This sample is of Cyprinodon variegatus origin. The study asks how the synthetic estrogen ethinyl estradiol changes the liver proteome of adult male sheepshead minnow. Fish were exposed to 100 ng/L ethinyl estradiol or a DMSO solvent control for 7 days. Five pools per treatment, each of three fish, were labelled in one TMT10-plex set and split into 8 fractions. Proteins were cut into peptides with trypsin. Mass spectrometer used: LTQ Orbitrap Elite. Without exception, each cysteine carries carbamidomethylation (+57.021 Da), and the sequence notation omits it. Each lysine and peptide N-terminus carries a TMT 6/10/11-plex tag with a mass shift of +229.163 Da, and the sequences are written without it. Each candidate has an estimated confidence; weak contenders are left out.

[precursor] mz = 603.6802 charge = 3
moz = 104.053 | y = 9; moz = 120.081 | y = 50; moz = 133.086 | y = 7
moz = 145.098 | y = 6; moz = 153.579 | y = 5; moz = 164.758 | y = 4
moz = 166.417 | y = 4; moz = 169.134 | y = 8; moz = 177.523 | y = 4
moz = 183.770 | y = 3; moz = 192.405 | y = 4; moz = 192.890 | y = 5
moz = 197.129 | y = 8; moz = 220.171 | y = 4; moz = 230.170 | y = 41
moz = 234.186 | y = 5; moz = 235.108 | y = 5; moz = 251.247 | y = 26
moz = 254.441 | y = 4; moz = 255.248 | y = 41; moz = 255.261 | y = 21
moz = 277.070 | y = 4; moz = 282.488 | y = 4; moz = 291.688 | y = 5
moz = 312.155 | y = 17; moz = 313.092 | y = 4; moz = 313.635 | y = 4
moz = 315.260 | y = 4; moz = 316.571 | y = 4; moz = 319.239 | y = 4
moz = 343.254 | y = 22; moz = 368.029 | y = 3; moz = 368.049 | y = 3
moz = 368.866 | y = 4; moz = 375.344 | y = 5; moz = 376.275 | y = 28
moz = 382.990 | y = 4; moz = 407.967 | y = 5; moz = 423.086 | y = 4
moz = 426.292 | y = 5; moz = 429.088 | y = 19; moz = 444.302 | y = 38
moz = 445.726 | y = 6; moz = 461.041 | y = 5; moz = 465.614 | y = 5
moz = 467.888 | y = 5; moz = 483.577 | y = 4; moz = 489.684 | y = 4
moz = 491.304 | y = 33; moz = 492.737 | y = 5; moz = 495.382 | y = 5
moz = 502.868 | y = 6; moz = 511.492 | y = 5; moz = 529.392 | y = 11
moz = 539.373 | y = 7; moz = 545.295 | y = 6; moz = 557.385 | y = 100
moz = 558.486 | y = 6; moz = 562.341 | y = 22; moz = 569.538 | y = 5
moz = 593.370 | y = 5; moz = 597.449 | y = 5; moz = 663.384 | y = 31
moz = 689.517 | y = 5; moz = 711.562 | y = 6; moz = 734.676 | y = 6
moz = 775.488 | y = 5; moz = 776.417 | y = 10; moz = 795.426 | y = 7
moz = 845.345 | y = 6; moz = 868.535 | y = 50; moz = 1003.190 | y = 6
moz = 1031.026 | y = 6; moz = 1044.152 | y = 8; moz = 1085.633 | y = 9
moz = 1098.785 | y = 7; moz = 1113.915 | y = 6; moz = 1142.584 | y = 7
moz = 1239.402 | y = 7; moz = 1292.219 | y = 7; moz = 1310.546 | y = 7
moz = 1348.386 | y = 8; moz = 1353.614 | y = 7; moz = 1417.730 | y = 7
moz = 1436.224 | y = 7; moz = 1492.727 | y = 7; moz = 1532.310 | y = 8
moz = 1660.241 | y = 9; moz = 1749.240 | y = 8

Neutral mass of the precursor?
Computed: 1808.019 Da. Method: (m/z − 1.00728) × 3.

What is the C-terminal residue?
K (lysine).

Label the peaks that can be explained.
376.275 -> y1 | 491.304 -> y2 | 562.341 -> y3 | 663.384 -> y4 | 343.254 -> b1 | 444.302 -> b2 | 557.385 -> b3 | 868.535 -> b6 | 776.417 -> y5-H2O | 426.292 -> b2-H2O | 539.373 -> b3-H2O | 315.260 -> a1 | 529.392 -> a3 | 169.134 -> internal PV-CO | 197.129 -> internal PV | 312.155 -> internal PVD | 104.053 -> imm. M | 120.081 -> imm. F | 230.170 -> intact tag

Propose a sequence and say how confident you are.
ITLPVDFMTADK
How sure: 99%
Close rivals: none

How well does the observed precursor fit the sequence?
A theoretical m/z of 603.6793 puts the error at +1.6 ppm.